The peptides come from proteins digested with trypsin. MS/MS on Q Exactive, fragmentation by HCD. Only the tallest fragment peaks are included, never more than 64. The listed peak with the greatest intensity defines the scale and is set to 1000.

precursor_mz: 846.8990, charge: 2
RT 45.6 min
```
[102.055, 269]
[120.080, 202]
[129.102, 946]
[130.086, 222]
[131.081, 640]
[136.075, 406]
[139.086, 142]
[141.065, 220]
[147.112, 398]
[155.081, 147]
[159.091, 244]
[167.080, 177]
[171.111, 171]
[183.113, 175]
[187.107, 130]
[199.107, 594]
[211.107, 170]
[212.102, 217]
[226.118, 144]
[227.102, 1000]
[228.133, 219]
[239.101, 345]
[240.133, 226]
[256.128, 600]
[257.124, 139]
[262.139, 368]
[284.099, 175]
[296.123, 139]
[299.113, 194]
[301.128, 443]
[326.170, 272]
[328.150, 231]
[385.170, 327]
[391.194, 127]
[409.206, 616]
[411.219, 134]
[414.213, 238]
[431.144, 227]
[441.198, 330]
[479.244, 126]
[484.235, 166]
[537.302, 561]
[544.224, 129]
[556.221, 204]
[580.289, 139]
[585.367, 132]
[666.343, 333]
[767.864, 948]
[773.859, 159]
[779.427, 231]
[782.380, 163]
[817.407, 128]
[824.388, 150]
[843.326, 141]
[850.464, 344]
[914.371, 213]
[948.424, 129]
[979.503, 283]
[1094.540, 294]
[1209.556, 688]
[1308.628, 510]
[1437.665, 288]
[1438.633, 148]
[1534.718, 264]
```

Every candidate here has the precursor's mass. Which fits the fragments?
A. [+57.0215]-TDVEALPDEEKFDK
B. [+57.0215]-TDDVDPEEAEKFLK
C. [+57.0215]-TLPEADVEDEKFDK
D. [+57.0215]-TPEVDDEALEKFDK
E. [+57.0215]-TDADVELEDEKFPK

[+57.0215]-TPEVDDEALEKFDK, listed as D. How many b and y ions match? 8 for A, 4 for B, 8 for C, 19 for D and 4 for E.

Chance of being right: 0.85
Peak annotations: {"102.06": "imm(E)", "120.08": "imm(F)", "129.10": "y1-H2O+", "130.09": "y1-NH3+", "131.08": "a1+", "147.11": "y1+", "199.11": "int(PE-CO)", "227.10": "int(PE)", "228.13": "a2+", "256.13": "b2+", "262.14": "y2+", "326.17": "int(PEV)", "385.17": "b3+", "391.19": "y3-H2O+", "409.21": "y3+", "441.20": "int(PEVD)", "484.24": "b4+", "537.30": "y4+", "556.22": "int(PEVDD)", "666.34": "y5+", "767.86": "y13++", "779.43": "y6+", "843.33": "b7+", "850.46": "y7+", "914.37": "b8+", "979.50": "y8+", "1094.54": "y9+", "1209.56": "y10+", "1308.63": "y11+", "1437.67": "y12+", "1534.72": "y13+"}